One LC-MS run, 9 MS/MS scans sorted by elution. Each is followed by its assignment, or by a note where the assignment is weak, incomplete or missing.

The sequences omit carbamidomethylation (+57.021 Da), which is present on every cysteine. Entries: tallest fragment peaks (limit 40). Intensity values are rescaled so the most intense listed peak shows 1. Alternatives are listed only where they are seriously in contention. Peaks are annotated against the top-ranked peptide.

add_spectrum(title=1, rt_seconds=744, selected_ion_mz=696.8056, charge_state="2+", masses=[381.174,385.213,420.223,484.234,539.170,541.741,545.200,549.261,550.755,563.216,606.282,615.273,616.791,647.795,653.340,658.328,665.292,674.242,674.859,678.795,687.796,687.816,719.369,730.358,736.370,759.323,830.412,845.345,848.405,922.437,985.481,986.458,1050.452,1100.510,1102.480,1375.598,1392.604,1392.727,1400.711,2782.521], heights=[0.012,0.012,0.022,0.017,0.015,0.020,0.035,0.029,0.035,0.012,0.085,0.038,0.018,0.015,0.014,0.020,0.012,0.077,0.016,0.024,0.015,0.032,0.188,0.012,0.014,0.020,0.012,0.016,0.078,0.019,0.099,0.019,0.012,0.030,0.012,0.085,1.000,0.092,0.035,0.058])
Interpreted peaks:
420.22 → y4
549.26 → y5 +E
606.28 → y6 +G
719.37 → y7 +L
848.41 → y8 +E
985.48 → y9 +H
1100.51 → y10 +D
550.76 → y10++
615.27 → y11++ +E
545.20 → b4
674.24 → b5 +E
830.41 → y8-H2O
484.23 → y9-H2O++
541.74 → y10-H2O++
687.80 → precursor-H2O++
1392.60 → precursor
Interpretation: YEDHELGESASR
ID confidence: 0.99
Monoisotopic mass: 1391.5953 Da
Backbone bonds with an ion: 8 of 11
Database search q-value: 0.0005
Neutral mass: 1391.597 Da
Order not fixed by the main ion series: S9-R12

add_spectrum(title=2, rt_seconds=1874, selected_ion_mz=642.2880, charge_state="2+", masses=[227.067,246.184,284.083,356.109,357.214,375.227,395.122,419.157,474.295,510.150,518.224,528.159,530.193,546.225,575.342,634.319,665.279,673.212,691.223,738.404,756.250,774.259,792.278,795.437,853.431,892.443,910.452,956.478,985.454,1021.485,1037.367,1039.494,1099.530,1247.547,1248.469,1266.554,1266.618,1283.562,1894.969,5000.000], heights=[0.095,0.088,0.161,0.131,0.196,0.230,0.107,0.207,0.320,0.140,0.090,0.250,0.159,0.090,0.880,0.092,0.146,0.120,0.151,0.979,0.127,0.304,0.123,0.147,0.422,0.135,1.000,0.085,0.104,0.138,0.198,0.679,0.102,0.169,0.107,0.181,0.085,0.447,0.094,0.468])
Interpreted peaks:
246.18 → y2 +VK
375.23 → y3 +E
474.30 → y4 +V
575.34 → y5 +T
738.40 → y6 +Y
853.43 → y7 +D
910.45 → y8 +G
1039.49 → y9 +E
357.21 → y3-H2O
892.44 → y8-H2O
1021.49 → y9-H2O
227.07 → b2-H2O
356.11 → b3-H2O
528.16 → b5-H2O
691.22 → b6-H2O
792.28 → b7-H2O
1283.56 → precursor
Interpretation: EDEGDYTVEVK
ID confidence: 0.99
Monoisotopic mass: 1282.5565 Da
Backbone bonds with an ion: 8 of 10
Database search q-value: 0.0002
Neutral mass: 1282.561 Da
Order not fixed by the main ion series: E1-D2, V10-K11

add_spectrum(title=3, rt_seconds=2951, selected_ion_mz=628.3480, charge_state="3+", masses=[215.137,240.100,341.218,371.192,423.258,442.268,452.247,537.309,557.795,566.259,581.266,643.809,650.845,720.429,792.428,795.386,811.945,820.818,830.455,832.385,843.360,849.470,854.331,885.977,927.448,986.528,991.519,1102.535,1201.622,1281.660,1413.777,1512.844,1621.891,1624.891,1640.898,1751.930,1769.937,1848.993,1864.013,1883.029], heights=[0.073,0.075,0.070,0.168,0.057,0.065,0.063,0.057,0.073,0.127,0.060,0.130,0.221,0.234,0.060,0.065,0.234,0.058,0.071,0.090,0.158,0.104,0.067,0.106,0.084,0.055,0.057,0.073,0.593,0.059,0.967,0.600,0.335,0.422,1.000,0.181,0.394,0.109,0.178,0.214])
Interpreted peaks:
423.26 → y3 +LYK
720.43 → y6 +PVT
849.47 → y7 +E
986.53 → y8 +H
557.80 → y9++ +Q
1201.62 → y10 +S
650.85 → y11++ +V
1413.78 → y12 +L
1512.84 → y13 +V
1640.90 → y14 +Q
1769.94 → y15 +E
371.19 → b3 +LEQ
811.95 → y14-H2O++
1751.93 → y15-H2O
452.25 → b4-H2O
215.14 → a2
1883.03 → precursor
341.22 → int(QVL)
Interpretation: LEQVLVSQHEPVTLYK
ID confidence: 0.99
Monoisotopic mass: 1882.0200 Da
Backbone bonds with an ion: 11 of 15
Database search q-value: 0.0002
Neutral mass: 1882.022 Da
Order not fixed by the main ion series: P11-T13, L14-K16

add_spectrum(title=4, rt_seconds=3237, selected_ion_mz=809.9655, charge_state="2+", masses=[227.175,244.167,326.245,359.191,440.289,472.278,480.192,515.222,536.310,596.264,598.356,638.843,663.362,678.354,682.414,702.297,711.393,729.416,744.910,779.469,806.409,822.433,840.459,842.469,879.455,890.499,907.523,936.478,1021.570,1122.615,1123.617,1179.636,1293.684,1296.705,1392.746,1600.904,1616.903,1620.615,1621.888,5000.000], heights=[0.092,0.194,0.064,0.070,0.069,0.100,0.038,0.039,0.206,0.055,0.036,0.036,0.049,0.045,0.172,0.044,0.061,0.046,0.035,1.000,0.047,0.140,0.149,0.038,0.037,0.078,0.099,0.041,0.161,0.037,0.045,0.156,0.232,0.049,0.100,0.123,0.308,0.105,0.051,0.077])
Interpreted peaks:
244.17 → y2 +PK
359.19 → y3 +D
472.28 → y4 +I
682.41 → y6 +PI
779.47 → y7 +P
907.52 → y8 +Q
1021.57 → y9 +N
1122.62 → y10 +T
1179.64 → y11 +G
1293.68 → y12 +N
1392.75 → y13 +V
227.18 → b2 +LL
326.25 → b3 +V
440.29 → b4 +N
598.36 → b6 +GT
840.46 → b8 +NQ
890.50 → y8-NH3
744.91 → y14-NH3++
536.31 → int(PPIID)
1123.62 → y10 isotope
Interpretation: LLVNGTNQPPIIDPK
ID confidence: 0.99
Monoisotopic mass: 1617.9090 Da
Backbone bonds with an ion: 11 of 14
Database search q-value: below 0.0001
Neutral mass: 1617.916 Da
Order not fixed by the main ion series: P10-I11, P14-K15

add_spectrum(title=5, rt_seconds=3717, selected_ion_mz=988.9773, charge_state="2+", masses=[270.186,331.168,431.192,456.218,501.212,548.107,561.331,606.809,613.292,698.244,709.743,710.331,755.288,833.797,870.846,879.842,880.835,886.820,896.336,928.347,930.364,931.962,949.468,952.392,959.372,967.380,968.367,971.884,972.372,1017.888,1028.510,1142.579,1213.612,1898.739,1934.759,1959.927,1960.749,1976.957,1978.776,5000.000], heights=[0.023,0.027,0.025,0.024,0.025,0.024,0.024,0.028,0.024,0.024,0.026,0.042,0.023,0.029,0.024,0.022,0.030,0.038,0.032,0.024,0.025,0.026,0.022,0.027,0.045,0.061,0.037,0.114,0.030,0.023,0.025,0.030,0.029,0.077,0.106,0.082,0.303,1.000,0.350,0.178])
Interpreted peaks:
1028.51 → y8
606.81 → y10++ +AL
931.96 → y16++
949.47 → b9
1976.96 → precursor
Interpretation: NLESGYTALHYSVFYGR
ID confidence: 0.60
Neutral mass: 1975.940 Da

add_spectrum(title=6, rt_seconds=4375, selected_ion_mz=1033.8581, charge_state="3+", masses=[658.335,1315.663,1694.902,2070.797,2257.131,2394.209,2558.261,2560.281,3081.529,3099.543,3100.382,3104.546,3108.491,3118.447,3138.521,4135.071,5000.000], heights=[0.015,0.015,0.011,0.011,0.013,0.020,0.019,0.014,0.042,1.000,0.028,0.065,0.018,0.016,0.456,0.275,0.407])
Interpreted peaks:
1694.90 → y15
2558.26 → y22
3099.54 → precursor
Interpretation: NVGTAVYHAQYNSPIGLYSDDKVLEAFK
ID confidence: 0.60
Neutral mass: 3098.552 Da

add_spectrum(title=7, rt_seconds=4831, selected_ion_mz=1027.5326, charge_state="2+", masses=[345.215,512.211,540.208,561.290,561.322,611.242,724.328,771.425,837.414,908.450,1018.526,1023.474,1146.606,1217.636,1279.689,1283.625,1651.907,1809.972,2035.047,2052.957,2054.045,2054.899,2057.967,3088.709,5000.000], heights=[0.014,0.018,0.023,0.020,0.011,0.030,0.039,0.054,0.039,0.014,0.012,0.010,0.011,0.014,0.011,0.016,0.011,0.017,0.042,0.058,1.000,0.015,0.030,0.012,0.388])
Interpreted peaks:
345.22 → y3 +PTK
561.29 → y5 +SE
771.43 → y7 +PI
1146.61 → y10 +DFI
1217.64 → y11 +A
724.33 → b7
837.41 → b8 +L
908.45 → b9 +A
1023.47 → b10 +D
1283.63 → b12 +FI
1018.53 → precursor-H2O++
2054.05 → precursor
Interpretation: DATEHAVLADFIPISEPTK
ID confidence: 0.90
Monoisotopic mass: 2053.0368 Da
Backbone bonds with an ion: 7 of 18
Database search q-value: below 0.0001
Neutral mass: 2053.051 Da
Order not fixed by the main ion series: D1-V7, F11-I12, P13-I14, S15-E16, P17-K19

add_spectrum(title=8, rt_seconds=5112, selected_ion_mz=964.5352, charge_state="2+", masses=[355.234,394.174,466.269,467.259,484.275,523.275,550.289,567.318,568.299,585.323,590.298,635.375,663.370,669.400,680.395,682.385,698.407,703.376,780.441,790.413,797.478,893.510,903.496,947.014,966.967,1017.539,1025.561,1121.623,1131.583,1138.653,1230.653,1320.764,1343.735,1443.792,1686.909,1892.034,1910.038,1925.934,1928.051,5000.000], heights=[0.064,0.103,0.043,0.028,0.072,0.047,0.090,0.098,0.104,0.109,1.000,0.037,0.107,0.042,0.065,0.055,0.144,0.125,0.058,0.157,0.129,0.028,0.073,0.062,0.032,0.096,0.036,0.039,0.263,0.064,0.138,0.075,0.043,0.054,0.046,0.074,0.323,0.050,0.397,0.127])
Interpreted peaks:
394.17 → y3 +SCK
590.30 → y5 +PV
703.38 → y6 +I
790.41 → y7 +S
903.50 → y8 +L
1017.54 → y9 +N
1131.58 → y10 +N
1230.65 → y11 +V
1343.74 → y12 +L
1686.91 → y15 +LET
355.23 → b3 +QIL
484.28 → b4 +E
585.32 → b5 +T
698.41 → b6 +L
797.48 → b7 +V
1025.56 → b9 +NN
1138.65 → b10 +L
663.37 → y12-H2O++
466.27 → b4-H2O
567.32 → b5-H2O
568.30 → b5-NH3
680.40 → b6-H2O
780.44 → b7-NH3
893.51 → b8-H2O
1121.62 → b10-NH3
1320.76 → b12-H2O
1928.05 → precursor
Interpretation: QILETLVNNLSIPVSCK
ID confidence: 0.99
Monoisotopic mass: 1927.0448 Da
Backbone bonds with an ion: 12 of 16
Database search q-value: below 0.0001
Neutral mass: 1927.056 Da
Order not fixed by the main ion series: Q1-I2, P13-V14, S15-K17

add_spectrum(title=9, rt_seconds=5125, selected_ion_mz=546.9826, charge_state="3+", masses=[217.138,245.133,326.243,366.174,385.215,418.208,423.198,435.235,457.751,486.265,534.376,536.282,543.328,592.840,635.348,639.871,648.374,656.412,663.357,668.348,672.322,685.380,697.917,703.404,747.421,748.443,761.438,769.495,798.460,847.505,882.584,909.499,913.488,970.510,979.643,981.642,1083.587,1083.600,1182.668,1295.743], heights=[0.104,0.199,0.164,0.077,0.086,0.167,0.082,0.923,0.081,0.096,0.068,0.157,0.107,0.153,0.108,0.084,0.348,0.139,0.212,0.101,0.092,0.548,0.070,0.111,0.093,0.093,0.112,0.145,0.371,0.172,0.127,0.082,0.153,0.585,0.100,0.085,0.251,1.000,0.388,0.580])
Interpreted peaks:
435.24 → y3 +PYR
685.38 → y5 +HI
798.46 → y6 +L
913.49 → y7 +D
970.51 → y8 +G
1083.60 → y9 +L
1182.67 → y10 +V
1295.74 → y11 +L
648.37 → y11++
697.92 → y12++ +V
245.13 → b2 +ML
418.21 → y3-NH3
668.35 → y5-NH3
639.87 → y11-NH3++
217.14 → a2
326.24 → int(LVL)
366.17 → int(DLH)
423.20 → int(GDLH)
Interpretation: MLVLVLGDLHIPYR
ID confidence: 0.99
Monoisotopic mass: 1637.9327 Da
Backbone bonds with an ion: 9 of 13
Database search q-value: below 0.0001
Neutral mass: 1637.926 Da
Order not fixed by the main ion series: M1-L2, H10-I11, P12-R14

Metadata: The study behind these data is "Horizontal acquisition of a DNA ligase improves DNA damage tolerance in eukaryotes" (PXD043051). Sample organism: Adineta vaga. The sample: material: whole animal soluble protein extract. Cleavage enzyme: trypsin. Data were collected on timsTOF Pro.